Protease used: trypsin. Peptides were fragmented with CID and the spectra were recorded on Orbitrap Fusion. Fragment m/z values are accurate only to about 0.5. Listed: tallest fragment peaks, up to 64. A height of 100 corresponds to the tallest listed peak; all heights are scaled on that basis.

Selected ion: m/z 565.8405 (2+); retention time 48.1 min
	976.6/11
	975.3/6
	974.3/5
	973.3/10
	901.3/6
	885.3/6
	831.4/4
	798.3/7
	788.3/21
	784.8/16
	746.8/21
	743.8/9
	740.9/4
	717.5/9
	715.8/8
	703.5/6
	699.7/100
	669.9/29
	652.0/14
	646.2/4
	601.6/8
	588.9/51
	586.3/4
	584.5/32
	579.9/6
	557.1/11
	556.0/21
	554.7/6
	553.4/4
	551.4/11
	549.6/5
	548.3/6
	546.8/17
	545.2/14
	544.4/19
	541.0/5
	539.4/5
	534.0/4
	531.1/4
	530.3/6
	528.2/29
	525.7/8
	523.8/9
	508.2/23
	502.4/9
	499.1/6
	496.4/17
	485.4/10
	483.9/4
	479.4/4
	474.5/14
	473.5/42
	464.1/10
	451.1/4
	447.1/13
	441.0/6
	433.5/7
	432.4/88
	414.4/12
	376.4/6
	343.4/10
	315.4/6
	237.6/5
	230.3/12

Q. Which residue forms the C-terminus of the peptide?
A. Arginine [R].

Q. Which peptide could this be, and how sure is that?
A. (+229.16)-LAAVDVSAR [firm, 99%]

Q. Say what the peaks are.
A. 432.4 y4, 717.5 y7, 788.3 y8, 343.4 b1, 414.4 b2, 485.4 b3, 584.5 b4, 699.7 b5, 530.3 y5-17, 433.5 y4 13C

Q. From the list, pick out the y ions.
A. y4, y7 and y8.

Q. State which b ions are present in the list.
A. b1, b2, b3, b4 and b5.

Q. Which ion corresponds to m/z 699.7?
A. Peak at m/z 699.7, assigned b5: the first 5 residues (LAAVD), charge 1+.

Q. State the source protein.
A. Epiplakin (EPPK1, P58107), residues 266 to 274.